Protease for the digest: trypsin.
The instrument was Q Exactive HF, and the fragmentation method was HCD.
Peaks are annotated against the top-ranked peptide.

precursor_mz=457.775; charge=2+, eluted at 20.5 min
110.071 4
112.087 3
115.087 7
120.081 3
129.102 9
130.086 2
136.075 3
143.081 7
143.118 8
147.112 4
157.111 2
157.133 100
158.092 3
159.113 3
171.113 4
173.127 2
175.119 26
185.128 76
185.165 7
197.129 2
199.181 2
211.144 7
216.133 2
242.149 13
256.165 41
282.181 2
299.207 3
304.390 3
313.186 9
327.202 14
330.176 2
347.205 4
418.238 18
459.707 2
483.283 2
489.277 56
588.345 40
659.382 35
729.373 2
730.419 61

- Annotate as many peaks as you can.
  112.09 -> imm. R-NH3 | 115.09 -> internal AA-CO | 143.08 -> internal AA | 143.12 -> internal AV-CO | 157.13 -> a(2) | 158.09 -> y(1)-NH3 | 171.11 -> internal AV | 175.12 -> y(1) | 185.13 -> b(2) | 242.15 -> internal AAV | 256.17 -> b(3) | 299.21 -> a(4) | 313.19 -> internal AAVA | 327.20 -> b(4) | 330.18 -> y(3)-NH3 | 347.21 -> y(3) | 418.24 -> y(4) | 489.28 -> y(5) | 588.35 -> y(6) | 659.38 -> y(7) | 730.42 -> y(8)

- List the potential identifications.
  ALAAVAATAR
Certainty: 99%

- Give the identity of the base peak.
  The peak at m/z 157.133 is assigned to a(2), which represents the first 2 residues (AL), charge 1+, minus CO.

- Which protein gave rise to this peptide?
  Uncharacterized protein (PCOR1329_LOCUS53963, A0ABN9V2A4, Prorocentrum cordatum), residues 25 to 34.